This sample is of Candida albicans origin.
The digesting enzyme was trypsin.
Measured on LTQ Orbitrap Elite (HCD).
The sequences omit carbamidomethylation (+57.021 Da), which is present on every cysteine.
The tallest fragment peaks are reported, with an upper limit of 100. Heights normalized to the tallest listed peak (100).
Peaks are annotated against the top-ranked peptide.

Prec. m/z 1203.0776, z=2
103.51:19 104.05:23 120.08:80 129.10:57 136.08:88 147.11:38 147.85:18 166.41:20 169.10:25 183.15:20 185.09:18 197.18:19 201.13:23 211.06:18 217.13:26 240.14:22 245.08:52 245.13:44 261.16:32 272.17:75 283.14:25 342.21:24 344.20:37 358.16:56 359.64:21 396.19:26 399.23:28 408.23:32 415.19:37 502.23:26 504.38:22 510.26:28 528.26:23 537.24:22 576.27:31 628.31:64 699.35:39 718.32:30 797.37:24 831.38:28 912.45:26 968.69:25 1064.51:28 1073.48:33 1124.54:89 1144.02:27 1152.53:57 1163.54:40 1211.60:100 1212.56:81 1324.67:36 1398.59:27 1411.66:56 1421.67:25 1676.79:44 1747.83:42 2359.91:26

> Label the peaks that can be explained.
y1 (147.11), y2 (261.16), y3 (408.23), y5 (628.31), y6 (699.35), y8 (912.45), y10 (1124.54), y12 (1324.67), y13 (1411.66), b2 (245.08), b3 (358.16), b5 (528.26), b8 (831.38), y1-H2O (129.10), b5-H2O (510.26), int DII (342.21), Imm-M (104.05), Imm-F (120.08), Imm-Y (136.08)

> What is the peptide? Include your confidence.
EDIIGMATYSISPDNVAGYFNK
Reliability: high, 99%

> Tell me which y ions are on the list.
y1, y2, y3, y5, y6, y8, y10, y12 and y13.

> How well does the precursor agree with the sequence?
The calculated m/z equals 1203.0701; accordingly, the error equals +6.2 ppm.

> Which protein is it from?
Cox11p (COX11, Q59PA0), residues 179 to 200.